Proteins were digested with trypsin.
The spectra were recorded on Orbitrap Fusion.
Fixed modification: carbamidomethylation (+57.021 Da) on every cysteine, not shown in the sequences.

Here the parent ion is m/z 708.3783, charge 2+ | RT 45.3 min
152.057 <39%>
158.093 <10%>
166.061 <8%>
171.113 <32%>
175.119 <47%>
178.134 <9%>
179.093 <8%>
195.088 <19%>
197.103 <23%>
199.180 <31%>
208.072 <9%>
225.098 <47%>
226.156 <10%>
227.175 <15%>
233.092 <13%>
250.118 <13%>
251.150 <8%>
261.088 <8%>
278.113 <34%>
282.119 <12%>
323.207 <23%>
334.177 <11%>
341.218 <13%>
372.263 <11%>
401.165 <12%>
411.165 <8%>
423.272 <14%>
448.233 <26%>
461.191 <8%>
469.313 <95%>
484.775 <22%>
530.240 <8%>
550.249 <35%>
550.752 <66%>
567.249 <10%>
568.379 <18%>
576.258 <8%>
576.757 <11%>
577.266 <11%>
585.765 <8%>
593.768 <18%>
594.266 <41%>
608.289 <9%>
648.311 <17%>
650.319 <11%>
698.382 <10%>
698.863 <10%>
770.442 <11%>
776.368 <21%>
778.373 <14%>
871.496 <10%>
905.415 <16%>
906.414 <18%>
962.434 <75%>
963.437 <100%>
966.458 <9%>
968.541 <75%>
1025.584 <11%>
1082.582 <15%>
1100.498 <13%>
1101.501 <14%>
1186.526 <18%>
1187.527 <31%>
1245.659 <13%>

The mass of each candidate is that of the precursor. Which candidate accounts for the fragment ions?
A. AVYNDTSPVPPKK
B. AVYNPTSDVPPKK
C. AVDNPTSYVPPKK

B.

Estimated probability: 99%
Fragment assignments:
| m/z | ion |
|---|---|
| 171.11 | b2 |
| 323.21 | internal-PPK |
| 334.18 | b3 |
| 372.26 | y3 |
| 401.17 | internal-PTSD |
| 469.31 | y4 |
| 484.78 | y9^2 |
| 568.38 | y5 |
| 770.44 | y7 |
| 871.50 | y8 |
| 968.54 | y9 |
| 1082.58 | y10 |
| 1245.66 | y11 |
Likely also present: LLSHGEQAEAAMR, 2+, precursor 706.85. Ions: y1 175.12, b2 227.18, y4 448.23, y6 648.31, y7 776.37, y8 905.42, y9 962.43, y11 1186.53